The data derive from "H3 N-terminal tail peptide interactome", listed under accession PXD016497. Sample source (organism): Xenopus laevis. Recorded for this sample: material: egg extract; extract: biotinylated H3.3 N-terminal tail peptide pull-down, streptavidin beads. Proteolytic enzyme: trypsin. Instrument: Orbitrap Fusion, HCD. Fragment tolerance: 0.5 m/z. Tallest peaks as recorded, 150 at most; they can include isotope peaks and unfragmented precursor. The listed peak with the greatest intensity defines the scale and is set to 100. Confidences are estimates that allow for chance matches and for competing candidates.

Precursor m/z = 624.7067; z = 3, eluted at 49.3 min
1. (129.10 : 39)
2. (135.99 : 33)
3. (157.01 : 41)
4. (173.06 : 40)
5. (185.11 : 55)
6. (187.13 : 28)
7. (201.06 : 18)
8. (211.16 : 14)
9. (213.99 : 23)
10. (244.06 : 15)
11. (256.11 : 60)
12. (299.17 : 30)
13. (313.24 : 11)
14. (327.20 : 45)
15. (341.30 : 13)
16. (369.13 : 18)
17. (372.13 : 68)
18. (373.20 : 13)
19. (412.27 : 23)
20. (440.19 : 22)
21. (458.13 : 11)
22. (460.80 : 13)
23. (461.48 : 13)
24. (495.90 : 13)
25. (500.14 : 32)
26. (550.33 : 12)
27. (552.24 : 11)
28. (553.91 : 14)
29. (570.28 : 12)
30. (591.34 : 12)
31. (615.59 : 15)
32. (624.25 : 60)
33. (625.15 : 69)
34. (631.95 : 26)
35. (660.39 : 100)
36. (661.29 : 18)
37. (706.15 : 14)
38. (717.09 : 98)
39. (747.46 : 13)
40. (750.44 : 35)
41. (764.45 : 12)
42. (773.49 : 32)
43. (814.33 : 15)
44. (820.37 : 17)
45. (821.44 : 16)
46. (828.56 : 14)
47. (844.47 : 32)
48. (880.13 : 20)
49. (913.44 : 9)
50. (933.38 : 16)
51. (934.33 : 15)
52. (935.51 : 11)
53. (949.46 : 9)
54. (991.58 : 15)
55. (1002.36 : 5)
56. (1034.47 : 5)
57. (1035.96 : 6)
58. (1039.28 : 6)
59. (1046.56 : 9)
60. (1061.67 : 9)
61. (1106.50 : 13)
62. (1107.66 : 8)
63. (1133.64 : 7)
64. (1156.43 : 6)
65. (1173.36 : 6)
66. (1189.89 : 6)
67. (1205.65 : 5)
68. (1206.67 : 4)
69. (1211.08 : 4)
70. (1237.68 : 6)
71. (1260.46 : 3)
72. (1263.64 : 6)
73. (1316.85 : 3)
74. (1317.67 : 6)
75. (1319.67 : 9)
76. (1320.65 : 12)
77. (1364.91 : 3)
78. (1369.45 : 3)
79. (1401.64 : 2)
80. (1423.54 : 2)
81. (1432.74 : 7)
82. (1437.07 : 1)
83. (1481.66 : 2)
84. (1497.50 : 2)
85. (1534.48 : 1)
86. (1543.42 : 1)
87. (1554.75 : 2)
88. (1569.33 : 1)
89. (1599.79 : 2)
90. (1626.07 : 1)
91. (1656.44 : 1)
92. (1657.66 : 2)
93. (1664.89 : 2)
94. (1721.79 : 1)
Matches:
  IAAAILGGVDQIHIKPGAK (99%)
Mods: none
Matched intensity: 54%
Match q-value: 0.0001
Measured neutral mass: 1871.098 Da
Residues the ladder does not order: Q11-I12, H13-I14, P16-K19
Annotated peaks:
y4	372.13
y5	500.14
y7	750.44
y9	991.58
y10	1106.50
y10++	553.91
y11	1205.65
y12++	631.95
y13	1319.67
y13++	660.39
y14	1432.74
y14++	717.09
y15++	773.49
y17++	844.47
y18++	880.13
b2	185.11
b3	256.11
b4	327.20
b5	440.19
y1-H2O	129.10
y2-NH3	201.06
y15-H2O++	764.45
a2	157.01
a4	299.17
a5	412.27
y4 13C	373.20
y10 13C	1107.66
y11 13C	1206.67